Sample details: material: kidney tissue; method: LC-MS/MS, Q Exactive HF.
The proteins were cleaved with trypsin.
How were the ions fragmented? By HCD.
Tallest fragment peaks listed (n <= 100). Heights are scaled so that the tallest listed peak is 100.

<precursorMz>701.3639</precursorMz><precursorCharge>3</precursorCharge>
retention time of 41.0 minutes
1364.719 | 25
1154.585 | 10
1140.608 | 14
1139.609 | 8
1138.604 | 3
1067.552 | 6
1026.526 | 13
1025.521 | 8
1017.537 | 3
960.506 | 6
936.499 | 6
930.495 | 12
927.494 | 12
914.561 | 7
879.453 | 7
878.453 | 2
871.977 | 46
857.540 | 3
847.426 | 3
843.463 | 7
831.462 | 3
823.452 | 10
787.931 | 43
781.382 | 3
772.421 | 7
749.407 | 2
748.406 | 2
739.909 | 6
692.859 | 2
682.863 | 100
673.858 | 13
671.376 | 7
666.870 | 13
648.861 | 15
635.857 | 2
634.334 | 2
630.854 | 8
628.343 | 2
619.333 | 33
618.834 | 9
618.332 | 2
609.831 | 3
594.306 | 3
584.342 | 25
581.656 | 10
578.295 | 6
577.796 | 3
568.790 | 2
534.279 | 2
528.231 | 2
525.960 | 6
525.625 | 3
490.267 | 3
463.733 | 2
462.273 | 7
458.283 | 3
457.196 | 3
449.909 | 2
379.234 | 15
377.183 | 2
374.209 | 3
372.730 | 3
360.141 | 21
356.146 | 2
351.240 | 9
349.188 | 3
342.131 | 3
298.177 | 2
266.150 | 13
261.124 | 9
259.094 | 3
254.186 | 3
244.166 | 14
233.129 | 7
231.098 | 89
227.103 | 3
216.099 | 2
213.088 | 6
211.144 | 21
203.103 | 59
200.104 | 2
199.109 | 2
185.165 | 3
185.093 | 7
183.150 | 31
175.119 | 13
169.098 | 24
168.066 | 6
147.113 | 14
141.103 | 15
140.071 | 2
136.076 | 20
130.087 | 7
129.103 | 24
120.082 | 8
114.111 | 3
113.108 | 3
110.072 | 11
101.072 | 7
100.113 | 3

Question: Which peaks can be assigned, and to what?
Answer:
110.072: immonium H
129.103: y1-18
130.087: y1-17
141.103: PA-28 internal
147.113: y1
169.098: PA internal
183.150: PI-28 internal
185.093: SP internal
199.109: EP-28 internal
203.103: a2
211.144: PI internal
213.088: b2-18
227.103: EP internal
231.098: b2
259.094: EE internal
266.150: PAP internal
298.177: PIS internal
342.131: b3-18
356.146: EEP internal
360.141: b3
379.234: PAPI internal
457.196: b4
528.231: b5
534.279: y11^2
568.790: y12-18^2
577.796: y12^2
581.656: y18^3
584.342: y6
634.334: y13^2
671.376: y7
673.858: y14-18^2
682.863: y14^2
772.421: y8
787.931: y16^2
823.452: y17^2
843.463: y9
871.977: y18^2
927.494: y19-18^2
930.495: y10
936.499: y19^2
1017.537: b10-18
1067.552: y11
1154.585: y12
1364.719: y14

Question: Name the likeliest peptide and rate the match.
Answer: TEEPAPIPISHSATSPPGSVK
Confidence: 99%